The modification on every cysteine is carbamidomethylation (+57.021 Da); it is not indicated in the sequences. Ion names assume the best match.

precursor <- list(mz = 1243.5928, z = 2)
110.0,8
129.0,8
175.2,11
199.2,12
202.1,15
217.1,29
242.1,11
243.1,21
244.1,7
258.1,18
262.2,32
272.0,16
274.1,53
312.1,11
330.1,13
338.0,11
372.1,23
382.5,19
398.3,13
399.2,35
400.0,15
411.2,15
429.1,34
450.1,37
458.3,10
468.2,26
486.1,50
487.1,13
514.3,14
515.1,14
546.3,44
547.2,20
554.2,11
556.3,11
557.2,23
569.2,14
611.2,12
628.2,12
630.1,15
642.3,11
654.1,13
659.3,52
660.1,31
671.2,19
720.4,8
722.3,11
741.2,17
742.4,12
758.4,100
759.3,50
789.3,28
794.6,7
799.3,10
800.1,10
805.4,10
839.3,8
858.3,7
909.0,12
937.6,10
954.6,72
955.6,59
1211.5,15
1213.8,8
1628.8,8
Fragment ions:
758.4  y6
954.6  y8
659.3  y5
486.1  b5
759.3  y6 13C
546.3  y4
399.2  y3
429.1  b4
262.2  y2
468.2  b5-H2O
557.2  b6
547.2  y4 13C
671.2  b7
741.2  b8-NH3
272.0  a3
1211.5  y10
411.2  b4-H2O
654.1  b7-NH3 or y11-H2O 2+
487.1  b5 13C
175.2  y1
642.3  y5-NH3
937.6  y8-NH3
805.4  y14-H2O 2+
110.0  Imm-H
First choice: [Gln->pyro-Glu]-QTSEGANSTTDSIQEPVVLFHSR [high, 99%]
PTMs: cyclisation to pyroglutamate on the N-terminus; Mass error: -0.4 ppm; Backbone bonds with an ion: 12 of 22; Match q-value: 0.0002; Observed mass: 2485.171 Da

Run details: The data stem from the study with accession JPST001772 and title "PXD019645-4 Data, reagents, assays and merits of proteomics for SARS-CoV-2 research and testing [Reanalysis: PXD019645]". Proteolytic enzyme: trypsin. Tandem mass spectra were obtained on Orbitrap Fusion Lumos. Fragments were measured at unit resolution, so match them within 0.5 m/z.